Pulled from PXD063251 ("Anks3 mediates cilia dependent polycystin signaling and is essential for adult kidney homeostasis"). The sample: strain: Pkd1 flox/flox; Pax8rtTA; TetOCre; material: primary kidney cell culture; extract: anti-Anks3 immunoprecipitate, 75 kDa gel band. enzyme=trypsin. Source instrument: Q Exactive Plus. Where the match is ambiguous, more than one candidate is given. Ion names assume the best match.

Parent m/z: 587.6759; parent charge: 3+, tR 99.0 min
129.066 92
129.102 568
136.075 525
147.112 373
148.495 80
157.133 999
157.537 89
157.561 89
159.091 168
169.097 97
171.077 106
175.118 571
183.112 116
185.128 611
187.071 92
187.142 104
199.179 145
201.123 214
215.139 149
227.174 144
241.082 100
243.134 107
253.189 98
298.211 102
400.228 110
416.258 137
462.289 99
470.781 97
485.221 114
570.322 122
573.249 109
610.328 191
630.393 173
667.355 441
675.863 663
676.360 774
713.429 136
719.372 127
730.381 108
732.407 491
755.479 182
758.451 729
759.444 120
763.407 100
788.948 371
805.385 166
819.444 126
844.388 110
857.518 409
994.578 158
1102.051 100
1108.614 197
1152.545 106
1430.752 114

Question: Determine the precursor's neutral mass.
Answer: That works out to 1760.006 Da: (m/z − 1.00728) × 3.

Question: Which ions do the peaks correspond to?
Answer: 157.133 [a2] | 676.360 [y11^2 13C] | 758.451 [y6] | 675.863 [y11^2] | 185.128 [b2] | 175.118 [y1] | 732.407 [y12^2] | 667.355 [y11-NH3^2] | 857.518 [y7] | 788.948 [y13^2] | 1108.614 [y9] | 610.328 [y10-NH3^2] | 630.393 [y5] | 994.578 [y8] | 215.139 [int(TL)] | 199.179 [int(LL-CO)] | 227.174 [int(LL)] | 416.258 [y3] | 187.142 [int(TL-CO)] | 298.211 [b3]

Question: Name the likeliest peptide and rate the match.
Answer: ALLLNQNHVQTLQLR (99%)

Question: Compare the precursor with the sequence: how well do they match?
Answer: Since the calculated m/z is 587.6758, the error works out to +0.1 ppm.

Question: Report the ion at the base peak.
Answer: The ion observed at m/z 157.133 is a2. It represents the first 2 residues (AL), charge 1+, minus CO.

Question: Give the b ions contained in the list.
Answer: b2 and b3.

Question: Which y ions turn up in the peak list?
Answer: y1, y3, y5, y6, y7, y8, y9, y11, y12 and y13.